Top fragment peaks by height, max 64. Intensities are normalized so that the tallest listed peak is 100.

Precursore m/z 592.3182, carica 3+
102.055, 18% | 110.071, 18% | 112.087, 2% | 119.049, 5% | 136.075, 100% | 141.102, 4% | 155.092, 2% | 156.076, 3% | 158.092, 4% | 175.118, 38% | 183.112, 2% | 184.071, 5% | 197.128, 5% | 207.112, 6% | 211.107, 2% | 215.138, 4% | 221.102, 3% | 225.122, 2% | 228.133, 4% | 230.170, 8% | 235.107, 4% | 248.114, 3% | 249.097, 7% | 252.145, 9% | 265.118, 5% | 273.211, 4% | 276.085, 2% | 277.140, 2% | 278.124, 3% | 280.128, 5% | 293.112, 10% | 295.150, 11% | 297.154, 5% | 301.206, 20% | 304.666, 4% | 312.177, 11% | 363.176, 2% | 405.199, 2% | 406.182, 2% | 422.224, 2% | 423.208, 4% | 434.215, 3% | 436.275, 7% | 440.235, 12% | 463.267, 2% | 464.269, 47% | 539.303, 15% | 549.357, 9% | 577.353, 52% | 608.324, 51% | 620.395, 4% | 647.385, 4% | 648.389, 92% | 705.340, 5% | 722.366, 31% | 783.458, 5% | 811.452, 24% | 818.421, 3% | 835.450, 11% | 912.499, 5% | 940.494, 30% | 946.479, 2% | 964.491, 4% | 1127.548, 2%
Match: [+229.1629]-AYIAYELNS[-18.0106]VQHR
Match confidence: highly likely, 90%
Next best: none
Modified residues: a TMT 6/10/11-plex tag on the N-terminus and dehydration on S9; Chemical formula: C78[13C]4H124N21[15N]O22; Precursor mass error: -2.1 ppm; Matched intensity: 91%; Protein match: Acetyl-CoA carboxylase 1 (Acaca, Q5SWU9); Location: 1156-1168; Taxon: Mus musculus; Measured neutral mass: 1773.933 Da; Order not fixed by the main ion series: none
Annotation: Imm-Y = 136.075; b4 = 648.389; b3 = 577.353; y5 = 608.324; b2 = 464.269; y1 = 175.118; y6 = 722.366; b6 = 940.494; b5 = 811.452; b1 = 301.206; Imm-H = 110.071; Imm-E = 102.055; y4 = 539.303; y3 = 440.235; y7 = 835.450; y2 = 312.177; y2-17 = 295.150; int YE = 293.112; a3 = 549.357; whole tag = 230.170; a2 = 436.275; int AY-28 = 207.112; y6-17 = 705.340; a5 = 783.458; int NS[-18.0106] = 184.071; a6 = 912.499; int YE-28 = 265.118; int LNS[-18.0106] = 297.154; y5^2 = 304.666; a4 = 620.395; y1-17 = 158.092; y8 = 964.491; y3-17 = 423.208; a1 = 273.211; int AY = 235.107; int LN = 228.133; y7-17 = 818.421; int NS[-18.0106]-28 = 156.076; int S[-18.0106]VQH = 434.215; y9 = 1127.548; Imm-R-17 = 112.087; y3-18 = 422.224; y8-18 = 946.479

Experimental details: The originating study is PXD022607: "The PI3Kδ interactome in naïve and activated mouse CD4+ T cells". The biological material was derived from Mus musculus. Affinity purification of biotin-tagged PI3K p110δ from primary mouse CD4+ T cells, compared with control purifications from BirA-only mice, identifies the p110δ interactome. Purifications from unstimulated and TCR-stimulated cells were compared, and the interactome of naïve CD4+ T cells was compared with that of IL-2-expanded T cell blasts. Three independent experiments were TMT10plex-labelled and pooled. Experimental condition: material: CD4+ T cell blasts; extract: streptavidin affinity purification; mixed: p110δ-AviTag vs control pull-down, unstimulated vs TCR-stimulated. For digestion, trypsin was used. Setup: Q Exactive Plus, HCD.